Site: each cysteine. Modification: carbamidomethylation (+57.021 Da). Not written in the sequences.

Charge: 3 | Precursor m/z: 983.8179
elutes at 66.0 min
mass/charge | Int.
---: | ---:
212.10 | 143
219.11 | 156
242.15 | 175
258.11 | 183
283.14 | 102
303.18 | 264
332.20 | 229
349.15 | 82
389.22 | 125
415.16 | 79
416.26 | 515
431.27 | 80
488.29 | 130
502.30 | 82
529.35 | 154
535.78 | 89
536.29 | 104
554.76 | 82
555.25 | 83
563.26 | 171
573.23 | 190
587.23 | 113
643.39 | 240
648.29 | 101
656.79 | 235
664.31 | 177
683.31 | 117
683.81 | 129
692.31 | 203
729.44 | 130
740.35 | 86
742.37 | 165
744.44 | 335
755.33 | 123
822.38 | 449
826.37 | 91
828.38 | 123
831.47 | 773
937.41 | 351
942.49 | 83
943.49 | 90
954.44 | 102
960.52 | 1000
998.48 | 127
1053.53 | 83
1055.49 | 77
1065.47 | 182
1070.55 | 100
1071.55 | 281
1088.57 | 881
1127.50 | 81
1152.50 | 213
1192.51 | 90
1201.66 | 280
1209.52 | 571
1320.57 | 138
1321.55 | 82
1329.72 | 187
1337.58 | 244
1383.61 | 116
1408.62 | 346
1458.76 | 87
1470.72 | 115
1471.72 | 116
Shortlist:
* FALVGIGAIGCSPNALAQGSQDGTTCVER, 0.90
Modified residues: only the fixed ones; Chemical formula: C123H201N37O43S2; Monoisotopic mass: 2948.4120 Da; Precursor mass error: +6.7 ppm; Share of listed intensity explained: 29%; Bond coverage: 14 of 28; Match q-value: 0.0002
Labelled peaks:
ion	m/z
b2	219.11
int. IGA	242.15
int. PNA	283.14
b3	332.20
b4	431.27
b5	488.29
y4	563.26
y5	664.31
b8	729.44
y7	822.38
y8	937.41
y9	1065.47
y10	1152.50
y11	1209.52
y12	1337.58
y13	1408.62

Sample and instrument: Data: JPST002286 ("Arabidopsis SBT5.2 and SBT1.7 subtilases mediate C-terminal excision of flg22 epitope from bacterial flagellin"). Sample details: organism: Arabidopsis thaliana; strain: Columbia; material: submerged culture medium; genotype: wild type; medium: B5 liquid medium with 1% sucrose; extract: Lys-C/trypsin digest. Digestion protease: trypsin. The peptide ions were fragmented by HCD; the mass spectrometer was Q Exactive.